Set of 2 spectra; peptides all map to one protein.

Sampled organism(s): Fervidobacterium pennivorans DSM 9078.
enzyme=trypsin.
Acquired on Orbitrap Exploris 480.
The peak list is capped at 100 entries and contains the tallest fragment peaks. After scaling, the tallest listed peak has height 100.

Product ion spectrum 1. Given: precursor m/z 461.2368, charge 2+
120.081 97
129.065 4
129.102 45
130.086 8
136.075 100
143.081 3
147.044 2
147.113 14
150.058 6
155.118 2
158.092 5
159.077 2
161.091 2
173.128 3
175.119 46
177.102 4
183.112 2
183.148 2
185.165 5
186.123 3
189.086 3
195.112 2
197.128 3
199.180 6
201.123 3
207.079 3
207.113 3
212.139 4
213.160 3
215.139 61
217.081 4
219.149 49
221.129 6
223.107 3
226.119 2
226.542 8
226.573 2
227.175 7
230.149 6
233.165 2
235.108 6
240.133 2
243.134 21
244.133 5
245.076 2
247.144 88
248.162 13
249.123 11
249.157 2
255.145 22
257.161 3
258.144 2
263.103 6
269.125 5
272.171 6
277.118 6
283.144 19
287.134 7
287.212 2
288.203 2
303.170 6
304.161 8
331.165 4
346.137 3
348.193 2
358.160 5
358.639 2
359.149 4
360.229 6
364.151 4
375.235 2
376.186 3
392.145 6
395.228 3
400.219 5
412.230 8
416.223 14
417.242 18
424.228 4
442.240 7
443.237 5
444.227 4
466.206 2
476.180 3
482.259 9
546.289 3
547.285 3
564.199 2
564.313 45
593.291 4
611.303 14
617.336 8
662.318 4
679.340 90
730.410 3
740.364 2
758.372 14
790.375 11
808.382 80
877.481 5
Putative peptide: IEDFIER
How sure: very high, 99%
Fragment ions: 120.081 -> Imm-F, 679.340 -> y5+, 808.382 -> y6+, 215.139 -> a2+, 175.119 -> y1+, 564.313 -> y4+, 243.134 -> b2+, 417.242 -> y3+, 790.375 -> y6-H2O+, 304.161 -> y2+, 287.134 -> y2-NH3+, 263.103 -> int DF, 392.145 -> int EDF, 235.108 -> int DF-CO, 358.160 -> b3+, 158.092 -> y1-NH3+, 400.219 -> y3-NH3+, 331.165 -> y5-H2O++, 217.081 -> int ED-CO, 662.318 -> y5-NH3+, 547.285 -> y4-NH3+, 376.186 -> int DFI, 245.076 -> int ED
Likely interfering peptide: YFESFTK, 2+, precursor 461.22. Ions: 147.113 -> y1+, 248.162 -> y2+, 395.228 -> y3+, 482.259 -> y4+, 611.303 -> y5+, 758.372 -> y6+

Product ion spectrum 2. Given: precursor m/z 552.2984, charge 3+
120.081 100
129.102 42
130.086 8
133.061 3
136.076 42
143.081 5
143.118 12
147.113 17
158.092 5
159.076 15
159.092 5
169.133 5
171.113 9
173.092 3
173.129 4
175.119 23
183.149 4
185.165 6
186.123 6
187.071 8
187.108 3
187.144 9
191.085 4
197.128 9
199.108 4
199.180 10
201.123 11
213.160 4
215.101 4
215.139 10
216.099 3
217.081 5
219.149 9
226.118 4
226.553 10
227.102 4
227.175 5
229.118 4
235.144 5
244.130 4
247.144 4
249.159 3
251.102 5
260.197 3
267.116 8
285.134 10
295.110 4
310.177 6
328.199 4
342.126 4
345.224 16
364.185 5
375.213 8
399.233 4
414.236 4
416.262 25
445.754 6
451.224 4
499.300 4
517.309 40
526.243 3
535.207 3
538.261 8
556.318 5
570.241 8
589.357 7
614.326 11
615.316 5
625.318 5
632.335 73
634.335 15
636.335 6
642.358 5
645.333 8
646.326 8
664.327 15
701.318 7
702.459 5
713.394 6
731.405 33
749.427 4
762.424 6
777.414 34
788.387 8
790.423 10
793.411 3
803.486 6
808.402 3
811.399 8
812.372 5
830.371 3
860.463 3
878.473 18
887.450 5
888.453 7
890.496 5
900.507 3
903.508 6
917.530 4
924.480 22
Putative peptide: IGDKSYLFVDTAGLR
How sure: very high, 99%
Fragment ions: 120.081 -> Imm-F, 632.335 -> y6+, 136.076 -> Imm-Y, 517.309 -> y5+, 777.414 -> b7+, 731.405 -> y7+, 416.262 -> y4+, 175.119 -> y1+, 924.480 -> b8+, 878.473 -> y8+, 345.224 -> y3+, 664.327 -> b6+, 143.118 -> a2+, 614.326 -> y6-H2O+, 219.149 -> int FV-CO, 171.113 -> b2+, 646.326 -> b6-H2O+, 636.335 -> a6+, 713.394 -> y7-H2O+, 364.185 -> int SYL, 217.081 -> int DT, 251.102 -> int SY, 158.092 -> y1-NH3+, 247.144 -> int FV, 328.199 -> y3-NH3+, 199.108 -> b4-NH3++, 244.130 -> int DK, 414.236 -> b4+, 215.101 -> int VD, 399.233 -> y4-NH3+, 499.300 -> y5-H2O+, 187.108 -> int VD-CO, 860.463 -> y8-H2O+, 173.092 -> int TA

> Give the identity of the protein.
GTPase Der (der, H9UEJ0).

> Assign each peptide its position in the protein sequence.
IGDKSYLFVDTAGLR (257-271), IEDFIER (276-282).

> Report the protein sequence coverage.
Residue count: 22 covered of 467 total (5%).